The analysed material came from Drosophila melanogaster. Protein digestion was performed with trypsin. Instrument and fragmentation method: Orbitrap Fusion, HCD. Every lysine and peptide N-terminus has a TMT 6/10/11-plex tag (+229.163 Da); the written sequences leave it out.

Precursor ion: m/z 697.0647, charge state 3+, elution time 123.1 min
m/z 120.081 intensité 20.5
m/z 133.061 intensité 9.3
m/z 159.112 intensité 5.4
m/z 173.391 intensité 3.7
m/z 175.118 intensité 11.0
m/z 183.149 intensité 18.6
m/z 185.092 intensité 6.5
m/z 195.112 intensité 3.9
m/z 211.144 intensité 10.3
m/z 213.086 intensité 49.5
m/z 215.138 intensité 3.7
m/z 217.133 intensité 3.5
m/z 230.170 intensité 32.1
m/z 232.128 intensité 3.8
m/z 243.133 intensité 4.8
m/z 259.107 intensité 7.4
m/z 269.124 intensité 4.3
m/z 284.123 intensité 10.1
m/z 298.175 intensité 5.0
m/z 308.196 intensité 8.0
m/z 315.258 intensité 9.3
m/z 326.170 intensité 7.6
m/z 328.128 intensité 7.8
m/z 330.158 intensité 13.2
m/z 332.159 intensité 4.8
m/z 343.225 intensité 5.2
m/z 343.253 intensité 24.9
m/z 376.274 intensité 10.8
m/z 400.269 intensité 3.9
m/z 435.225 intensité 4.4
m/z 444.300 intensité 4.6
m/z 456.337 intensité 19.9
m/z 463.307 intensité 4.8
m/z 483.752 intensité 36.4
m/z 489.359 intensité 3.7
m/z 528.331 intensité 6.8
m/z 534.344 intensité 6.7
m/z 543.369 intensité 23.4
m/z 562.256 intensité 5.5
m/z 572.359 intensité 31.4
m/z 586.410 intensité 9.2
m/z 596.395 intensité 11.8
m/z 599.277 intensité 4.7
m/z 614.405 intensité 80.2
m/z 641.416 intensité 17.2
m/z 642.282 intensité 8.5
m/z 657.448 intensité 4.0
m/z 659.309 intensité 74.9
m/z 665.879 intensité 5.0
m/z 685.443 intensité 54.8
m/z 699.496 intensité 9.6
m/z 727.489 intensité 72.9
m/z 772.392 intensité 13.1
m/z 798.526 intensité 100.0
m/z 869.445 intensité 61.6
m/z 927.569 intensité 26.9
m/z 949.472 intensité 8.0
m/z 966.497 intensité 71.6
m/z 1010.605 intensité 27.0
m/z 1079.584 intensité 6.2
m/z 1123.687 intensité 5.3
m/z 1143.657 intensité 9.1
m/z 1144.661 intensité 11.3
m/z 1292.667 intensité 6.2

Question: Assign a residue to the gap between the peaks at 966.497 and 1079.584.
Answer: Taking the difference yields 113.087, in agreement with leucine or isoleucine (L/I), residue mass 113.084.

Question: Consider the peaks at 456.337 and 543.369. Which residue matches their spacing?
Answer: The match is serine (S): gap 87.032, residue mass 87.032.

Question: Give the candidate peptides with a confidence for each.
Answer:
  IISAIAPDLPPLPGNSER: secure

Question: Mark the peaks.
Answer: 175.118: y1+, 562.256: y5+, 659.309: y6+, 330.158: y6++, 772.392: y7+, 869.445: y8+, 435.225: y8++, 966.497: y9+, 483.752: y9++, 1079.584: y10+, 343.253: b1+, 456.337: b2+, 543.369: b3+, 614.405: b4+, 727.489: b5+, 798.526: b6+, 1010.605: b8+, 1123.687: b9+, 642.282: y6-NH3+, 949.472: y9-NH3+, 596.395: b4-H2O+, 315.258: a1+, 586.410: a4+, 699.496: a5+, 183.149: int(LP-CO), 185.092: int(PD-CO), 195.112: int(PP), 211.144: int(LP), 213.086: int(PD), 269.124: int(PGN), 284.123: int(APD), 308.196: int(LPP), 326.170: int(PDL), 230.170: tag ion

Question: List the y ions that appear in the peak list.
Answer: y1, y5, y6, y7, y8, y9 and y10.

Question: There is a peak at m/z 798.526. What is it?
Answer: Assignment for m/z 798.526: b6+, i.e. the first 6 residues (IISAIA), charge 1+.

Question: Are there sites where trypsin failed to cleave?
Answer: None present.